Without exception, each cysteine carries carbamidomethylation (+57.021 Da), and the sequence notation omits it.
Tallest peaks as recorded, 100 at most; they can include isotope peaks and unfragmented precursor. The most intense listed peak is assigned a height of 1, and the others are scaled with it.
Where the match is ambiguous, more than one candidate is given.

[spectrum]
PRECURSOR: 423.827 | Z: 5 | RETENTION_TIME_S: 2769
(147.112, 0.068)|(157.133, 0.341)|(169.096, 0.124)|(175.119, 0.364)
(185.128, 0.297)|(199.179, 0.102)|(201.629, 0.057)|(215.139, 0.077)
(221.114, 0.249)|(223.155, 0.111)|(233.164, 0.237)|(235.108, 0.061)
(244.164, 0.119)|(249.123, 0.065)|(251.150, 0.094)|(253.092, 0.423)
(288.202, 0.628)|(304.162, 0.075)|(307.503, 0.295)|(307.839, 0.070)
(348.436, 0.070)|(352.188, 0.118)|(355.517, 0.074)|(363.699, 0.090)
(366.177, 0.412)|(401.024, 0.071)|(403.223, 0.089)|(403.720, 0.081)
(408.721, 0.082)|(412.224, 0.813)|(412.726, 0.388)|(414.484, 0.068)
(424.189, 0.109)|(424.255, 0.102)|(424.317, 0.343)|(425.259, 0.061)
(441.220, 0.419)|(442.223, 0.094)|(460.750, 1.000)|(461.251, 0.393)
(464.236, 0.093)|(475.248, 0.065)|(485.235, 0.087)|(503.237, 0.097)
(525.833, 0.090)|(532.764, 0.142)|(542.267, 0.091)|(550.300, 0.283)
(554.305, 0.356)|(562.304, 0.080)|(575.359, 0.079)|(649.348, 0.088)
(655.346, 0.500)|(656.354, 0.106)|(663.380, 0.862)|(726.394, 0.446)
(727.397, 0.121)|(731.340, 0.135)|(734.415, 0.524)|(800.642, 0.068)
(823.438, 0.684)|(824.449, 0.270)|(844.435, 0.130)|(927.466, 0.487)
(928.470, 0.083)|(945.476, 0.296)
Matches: {"DHIHLDLTHLPPATLHER": "99%"}
Monoisotopic mass: 2114.1021 Da | Share of listed intensity explained: 62% | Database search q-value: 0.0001 | Protein: Succinate dehydrogenase [ubiquinone] flavoprotein subunit, mitochondrial (TGGT1_215590, A0A125YLN0) | Location: 378-395 | Taxon: Toxoplasma gondii | Order not fixed by the main ion series: D1-H2, L5-D6, H9-L10
Peak labels: 460.750 [y8++]; 412.224 [y7++]; 823.438 [y7]; 655.346 [y5]; 927.466 [b8-H2O]; 726.394 [y6]; 253.092 [b2]; 441.220 [y3]; 366.177 [b3]; 461.251 [y8++ isotope]; 412.726 [y7++ isotope]; 175.119 [y1]; 554.305 [y4]; 945.476 [b8]; 307.503 [y8+++]; 221.114 [y3++]; 532.764 [b9-H2O++]; 731.340 [b6]; 844.435 [b7]; 169.096 [internal-PA]; 727.397 [y6 isotope]; 223.155 [internal-HI-CO]; 656.354 [y5 isotope]; 503.237 [b4]; 442.223 [y3 isotope]; 251.150 [internal-HI]; 464.236 [b8-H2O++]; 363.699 [y6++]; 403.223 [y7-H2O++]; 928.470 [b8-H2O isotope]; 215.139 [internal-LT]; 304.162 [y2]; 307.839 [y8+++ isotope]

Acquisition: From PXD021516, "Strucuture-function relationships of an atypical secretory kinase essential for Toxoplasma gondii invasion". Sample: Toxoplasma gondii GT1. The proteins underwent trypsin digestion. Source instrument: Q Exactive Plus.